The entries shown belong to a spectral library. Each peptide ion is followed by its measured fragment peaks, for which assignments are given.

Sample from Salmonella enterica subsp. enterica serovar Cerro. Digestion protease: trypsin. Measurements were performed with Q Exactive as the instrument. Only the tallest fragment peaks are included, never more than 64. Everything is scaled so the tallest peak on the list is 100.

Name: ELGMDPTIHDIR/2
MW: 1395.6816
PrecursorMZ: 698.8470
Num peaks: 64
101.072 8
102.055 8 a1
104.053 22 imm M
110.072 24 imm H
113.071 11
120.081 24
129.102 21
130.086 10
136.076 69
141.066 10
147.113 10
155.081 9
158.092 5 y1-NH3
171.113 8 internal-LG
175.119 31 y1
185.165 12
187.071 5
189.069 11 internal-GM
197.129 19
199.108 8 internal-PT
215.139 68 a2
221.092 5
225.123 33 b2-H2O
242.150 8
243.134 12 b2
247.074 5 internal-MD
249.160 28
254.150 9
277.155 5
282.143 5 b3-H2O
283.103 16
284.088 11
288.203 91 y2
300.155 24 b3
301.115 25
304.097 18 internal-GMD
329.192 29
334.139 8
337.187 20
339.130 35
403.230 13 y3
414.145 10
415.127 20
426.240 21 y7 2+
486.202 16
514.201 15
540.285 20 y4
564.277 13 internal-PTIHD
596.278 8
653.295 60
653.378 5 y5
689.329 19
752.366 41
754.419 8 y6
851.474 100 y7
852.493 29
865.452 60
934.404 8
956.475 5
964.523 17
966.505 21 y8
1069.559 5
1120.535 5
1154.555 19 y10
How sure: 99%

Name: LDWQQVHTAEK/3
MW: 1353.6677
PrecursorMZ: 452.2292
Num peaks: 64
101.071 19 imm Q
102.056 8 imm E
110.072 34 imm H
115.087 4
120.081 100
129.102 58 y1-H2O
130.065 16
130.086 24 y1-NH3
132.081 24
136.076 28
141.102 18
143.045 17
143.118 5
147.112 29 y1
157.134 9
159.092 58 imm W
169.097 25
170.060 24
175.119 26
183.113 30
187.087 15
201.123 26 a2
204.113 9
217.134 14
227.102 3
229.118 17 b2
239.113 5
245.128 4
246.181 5
258.145 10 y2-H2O
274.118 49
276.157 3 y2
284.103 13
294.160 11
298.117 9
302.114 11
304.162 5
315.144 4
332.677 13
338.181 5 internal-VHT
347.192 4 y3
378.680 4
409.195 5
448.233 14 y4
461.739 4 y8-H2O 2+
462.234 16 y8-NH3 2+
470.186 3
472.279 6
490.218 17
555.772 3
567.289 4 y5-H2O
568.277 3 y5-NH3
583.315 10
584.310 13
585.300 21 y5
587.316 37
588.312 15
591.272 19
684.368 9 y6
734.376 15
795.397 6 y7-NH3
812.417 14 y7
923.457 4 y8-NH3
1094.117 3
How sure: 99%

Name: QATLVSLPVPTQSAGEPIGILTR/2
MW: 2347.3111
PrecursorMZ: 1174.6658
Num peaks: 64
175.119 3 y1
183.076 2 b2-NH3
197.129 2 internal-PV
200.103 6 b2
215.140 3 internal-TL
268.165 6 internal-PIG
282.181 2
283.140 8 b3-H2O
286.176 2 internal-ATL
294.145 2
301.150 7 b3
311.171 3
327.166 2 internal-PTQ
351.202 3
357.250 2
369.212 6
379.194 3
382.210 4
385.244 4 internal-ATLV
386.241 2 a4
389.251 4 y3
396.224 10 b4-H2O
397.204 7 b4-NH3
414.235 7 b4
448.218 2
465.245 14
468.279 4
483.255 7
485.306 2 y4-NH3
495.294 4 b5-H2O
496.277 5 b5-NH3
513.304 5 b5
559.361 4 y5
564.311 5
565.299 6
567.350 2
578.330 15
582.323 7 b6-H2O
583.317 3
596.340 6
600.331 3 b6
677.399 4
678.390 2
695.410 6 b7-H2O
696.405 3
713.422 3 b7
720.397 5 y14 2+
769.490 16 y7
955.558 3 y9
1026.599 3 y10
1113.637 4 y11
1114.626 2
1241.675 2 y12
1342.734 2 y13
1421.769 2 y14-H2O
1439.786 43 y14
1538.865 3 y15
1592.886 2
1618.892 3 y16-NH3
1635.907 100 y16
1748.994 8 y17
1836.024 22 y18
1935.120 4
1936.098 6
How sure: 99%